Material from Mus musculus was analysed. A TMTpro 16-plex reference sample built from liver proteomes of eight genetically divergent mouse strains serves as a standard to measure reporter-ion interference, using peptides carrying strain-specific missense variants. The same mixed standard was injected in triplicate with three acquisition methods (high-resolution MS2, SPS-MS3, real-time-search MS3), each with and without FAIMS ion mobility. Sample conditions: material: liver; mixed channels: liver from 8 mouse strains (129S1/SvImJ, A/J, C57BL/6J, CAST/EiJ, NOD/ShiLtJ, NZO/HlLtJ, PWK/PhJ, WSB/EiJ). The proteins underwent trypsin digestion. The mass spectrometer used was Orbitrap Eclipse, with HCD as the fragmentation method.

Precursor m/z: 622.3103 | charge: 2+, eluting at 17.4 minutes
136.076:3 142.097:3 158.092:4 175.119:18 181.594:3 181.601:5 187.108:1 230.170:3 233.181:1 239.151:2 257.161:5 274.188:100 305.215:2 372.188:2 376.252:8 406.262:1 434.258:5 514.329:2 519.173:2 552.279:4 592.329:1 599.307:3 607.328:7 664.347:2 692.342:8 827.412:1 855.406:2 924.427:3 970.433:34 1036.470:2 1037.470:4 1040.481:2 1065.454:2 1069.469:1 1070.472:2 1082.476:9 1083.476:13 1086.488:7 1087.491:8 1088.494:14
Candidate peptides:
  (tmtpro)-ET(fo)EYDVR | 90%
PTMs: a TMTpro tag on the N-terminus and formylation on T2
Theoretical neutral mass: 1242.6053 Da
Precursor mass error: +0.6 ppm
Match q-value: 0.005
Protein: Arginase-1 (Arg1, Q61176)
Organism: Mus musculus
Peak labels:
175.119	y1 +R
274.188	y2 +V
552.279	y4 +YD
434.258	b1 +(tmtpro)-E
692.342	b3 +T(fo)E
855.406	b4 +Y
970.433	b5 +D
158.092	y1-NH3
257.161	y2-NH3
372.188	y3-NH3
406.262	a1
664.347	a3
827.412	a4
136.076	imm. Y
305.215	cleaved tag